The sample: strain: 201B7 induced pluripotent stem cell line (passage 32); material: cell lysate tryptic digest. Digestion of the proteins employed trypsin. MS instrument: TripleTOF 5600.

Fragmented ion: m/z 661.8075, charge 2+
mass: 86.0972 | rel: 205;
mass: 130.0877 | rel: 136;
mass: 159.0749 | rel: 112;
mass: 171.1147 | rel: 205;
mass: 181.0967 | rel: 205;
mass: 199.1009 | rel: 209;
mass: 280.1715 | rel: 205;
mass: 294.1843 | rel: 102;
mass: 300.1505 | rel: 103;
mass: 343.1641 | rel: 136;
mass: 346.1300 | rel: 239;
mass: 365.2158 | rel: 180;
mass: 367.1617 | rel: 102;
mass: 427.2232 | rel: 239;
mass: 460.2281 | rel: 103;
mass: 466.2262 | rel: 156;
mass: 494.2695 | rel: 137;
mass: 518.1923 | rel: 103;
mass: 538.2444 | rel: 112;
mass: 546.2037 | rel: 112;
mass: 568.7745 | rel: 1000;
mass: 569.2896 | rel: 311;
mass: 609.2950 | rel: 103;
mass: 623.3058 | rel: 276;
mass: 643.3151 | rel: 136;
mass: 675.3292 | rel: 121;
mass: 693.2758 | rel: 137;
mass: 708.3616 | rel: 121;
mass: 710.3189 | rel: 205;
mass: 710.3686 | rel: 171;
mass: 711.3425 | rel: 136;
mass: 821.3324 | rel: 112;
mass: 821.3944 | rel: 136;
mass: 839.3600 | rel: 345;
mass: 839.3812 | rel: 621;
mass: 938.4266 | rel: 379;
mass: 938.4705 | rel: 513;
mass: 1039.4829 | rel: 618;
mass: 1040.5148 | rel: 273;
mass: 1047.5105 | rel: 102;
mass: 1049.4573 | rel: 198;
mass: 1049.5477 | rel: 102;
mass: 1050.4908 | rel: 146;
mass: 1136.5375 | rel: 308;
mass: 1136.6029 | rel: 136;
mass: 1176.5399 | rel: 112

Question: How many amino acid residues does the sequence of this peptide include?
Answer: Residue count: 12.

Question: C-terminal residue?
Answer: K = lysine.

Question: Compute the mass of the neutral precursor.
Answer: (m/z − 1.00728) × 2 = 1321.600 Da.

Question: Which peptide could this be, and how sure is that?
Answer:
- ADPTVESEEAFK (very strong, 99%)

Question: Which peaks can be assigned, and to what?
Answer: 294.1843 [y2], 365.2158 [y3], 494.2695 [y4], 623.3058 [y5], 839.3812 [y7], 1039.4829 [y9], 1136.5375 [y10], 568.7745 [y10++], 130.0877 [y1-NH3], 367.1617 [b4-H2O], 466.2262 [b5-H2O], 159.0749 [a2]

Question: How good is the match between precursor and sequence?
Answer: Theory gives m/z 661.8092; the error is then -2.5 ppm.